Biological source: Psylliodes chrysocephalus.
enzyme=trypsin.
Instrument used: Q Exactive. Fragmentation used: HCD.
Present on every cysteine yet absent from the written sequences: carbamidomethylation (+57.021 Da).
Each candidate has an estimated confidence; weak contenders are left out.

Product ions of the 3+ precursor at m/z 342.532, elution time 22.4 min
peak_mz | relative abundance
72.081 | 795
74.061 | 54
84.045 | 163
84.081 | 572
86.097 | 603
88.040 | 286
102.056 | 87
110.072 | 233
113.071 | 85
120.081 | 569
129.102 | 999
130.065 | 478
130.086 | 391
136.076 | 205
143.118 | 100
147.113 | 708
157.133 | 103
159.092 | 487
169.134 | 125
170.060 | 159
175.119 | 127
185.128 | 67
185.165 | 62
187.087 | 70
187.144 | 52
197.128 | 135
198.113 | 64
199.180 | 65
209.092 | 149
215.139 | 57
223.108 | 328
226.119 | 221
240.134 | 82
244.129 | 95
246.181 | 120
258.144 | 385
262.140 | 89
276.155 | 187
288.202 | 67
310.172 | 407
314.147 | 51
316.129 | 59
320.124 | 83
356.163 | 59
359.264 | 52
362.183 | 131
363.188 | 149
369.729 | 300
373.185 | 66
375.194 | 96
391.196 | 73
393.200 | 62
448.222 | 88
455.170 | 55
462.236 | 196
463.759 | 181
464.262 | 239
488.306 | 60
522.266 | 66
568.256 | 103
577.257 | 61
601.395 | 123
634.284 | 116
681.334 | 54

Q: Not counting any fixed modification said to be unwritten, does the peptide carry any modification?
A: Modifications to report: none.

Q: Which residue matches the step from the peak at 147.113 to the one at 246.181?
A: The interval measures 99.068 and matches valine (V), residue mass 99.068.

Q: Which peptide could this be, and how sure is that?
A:
- VGMHEIIVK, confident

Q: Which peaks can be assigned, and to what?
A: 72.081 -> imm(V), 74.061 -> y1 2+, 84.045 -> imm(E-H2O), 84.081 -> imm(K-NH3), 86.097 -> imm(L/I), 102.056 -> imm(E), 110.072 -> imm(H), 129.102 -> a2, 130.086 -> y1-NH3, 147.113 -> y1, 246.181 -> y2, 359.264 -> y3, 369.729 -> y6 2+, 455.170 -> internal GMHE, 463.759 -> y8 2+, 601.395 -> y5
Another precursor seems to contribute: DKFGDWEK (3+), giving 244.129 -> b2, 276.155 -> y2, 391.196 -> b3, 448.222 -> b4, 462.236 -> y3, 634.284 -> y5